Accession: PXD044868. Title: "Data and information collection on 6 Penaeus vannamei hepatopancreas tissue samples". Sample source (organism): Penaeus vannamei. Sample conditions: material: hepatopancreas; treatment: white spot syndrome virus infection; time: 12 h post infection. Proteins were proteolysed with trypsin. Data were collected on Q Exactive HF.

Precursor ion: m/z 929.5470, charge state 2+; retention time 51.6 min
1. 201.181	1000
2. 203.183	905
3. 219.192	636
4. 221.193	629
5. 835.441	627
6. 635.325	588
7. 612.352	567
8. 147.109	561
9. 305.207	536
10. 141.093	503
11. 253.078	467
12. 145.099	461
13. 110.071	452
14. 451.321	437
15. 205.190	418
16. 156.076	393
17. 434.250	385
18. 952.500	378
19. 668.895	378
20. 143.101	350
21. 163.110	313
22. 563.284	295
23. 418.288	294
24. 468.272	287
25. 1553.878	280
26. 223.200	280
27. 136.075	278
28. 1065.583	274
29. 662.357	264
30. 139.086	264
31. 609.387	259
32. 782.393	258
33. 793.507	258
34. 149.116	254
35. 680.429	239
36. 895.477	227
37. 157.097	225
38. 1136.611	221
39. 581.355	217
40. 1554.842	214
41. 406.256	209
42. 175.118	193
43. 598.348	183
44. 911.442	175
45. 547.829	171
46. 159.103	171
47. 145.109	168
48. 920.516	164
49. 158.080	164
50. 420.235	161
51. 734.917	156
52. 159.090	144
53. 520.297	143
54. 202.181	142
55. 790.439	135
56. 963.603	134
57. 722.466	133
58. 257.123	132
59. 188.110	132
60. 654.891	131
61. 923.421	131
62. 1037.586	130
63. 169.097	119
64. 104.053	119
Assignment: (itraq8)-TNDFLGIALGTK(itraq8) (confidence 99%)
Modified residues: an iTRAQ 8-plex tag on the N-terminus and an iTRAQ 8-plex tag on K12
Elemental formula: C70[13C]14H140N20[15N]2O24
Monoisotopic mass: 1857.0821 Da
Error: -1.4 ppm
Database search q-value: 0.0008
Order taken from the database: G10-T11
Interpreted peaks: b3 (635.325), y1 (451.321), b6 (952.500), b7 (1065.583), y3 (609.387), b4 (782.393), y5 (793.507), b5 (895.477), b8 (1136.611), b1 (406.256), b2 (520.297), y7 (963.603), y4 (722.466), a7 (1037.586)